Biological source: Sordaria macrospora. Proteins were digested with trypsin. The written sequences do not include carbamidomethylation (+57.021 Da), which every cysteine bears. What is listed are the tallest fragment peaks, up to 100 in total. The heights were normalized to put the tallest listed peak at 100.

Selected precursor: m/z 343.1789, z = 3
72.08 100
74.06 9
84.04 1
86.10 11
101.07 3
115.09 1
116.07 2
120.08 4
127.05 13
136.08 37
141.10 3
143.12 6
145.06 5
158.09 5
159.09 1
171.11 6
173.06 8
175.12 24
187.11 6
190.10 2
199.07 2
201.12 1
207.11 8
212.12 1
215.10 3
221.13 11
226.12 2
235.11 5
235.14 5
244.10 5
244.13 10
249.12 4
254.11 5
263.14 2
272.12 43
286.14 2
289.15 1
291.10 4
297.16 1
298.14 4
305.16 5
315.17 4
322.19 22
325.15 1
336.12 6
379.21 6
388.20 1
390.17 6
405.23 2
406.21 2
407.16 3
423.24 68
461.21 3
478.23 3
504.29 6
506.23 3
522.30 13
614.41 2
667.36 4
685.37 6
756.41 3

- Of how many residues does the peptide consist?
  A total of 9 residues.

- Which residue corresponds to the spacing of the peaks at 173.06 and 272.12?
  The spacing comes out at 99.06. That corresponds to valine (V), residue mass 99.07.

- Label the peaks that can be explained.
  Imm-T (74.06); Imm-F (120.08); Imm-Y (136.08); int. VA-28 (143.12); a2 (145.06); y1-17 (158.09); int. VA (171.11); b2 (173.06); y1 (175.12); int. DV-28 (187.11); int. VT (201.12); int. AY-28 (207.11); y3^2 (212.12); int. DV (215.10); int. TF-28 (221.13); int. AY (235.11); int. YV-28 (235.14); a3 (244.13); int. TF (249.12); b3-18 (254.11); int. YV (263.14); b3 (272.12); int. DVA (286.14); y2-17 (305.16); y2 (322.19); b4-18 (325.15); y3-18 (405.23); y3-17 (406.21); y3 (423.24); a5 (478.23); y4-18 (504.29); b5 (506.23); y4 (522.30); y5-18 (667.36); y5 (685.37); y6 (756.41)

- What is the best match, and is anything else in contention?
    GDVAYVTFR | 99%

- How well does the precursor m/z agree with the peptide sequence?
  Theoretical m/z 343.1784; mass error +1.4 ppm.

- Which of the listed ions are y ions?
  y1, y2, y3, y4, y5 and y6.

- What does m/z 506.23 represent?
  The peak at m/z 506.23 is assigned to b5, which represents the first 5 residues (GDVAY), charge 1+.

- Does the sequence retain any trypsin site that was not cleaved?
  No, none.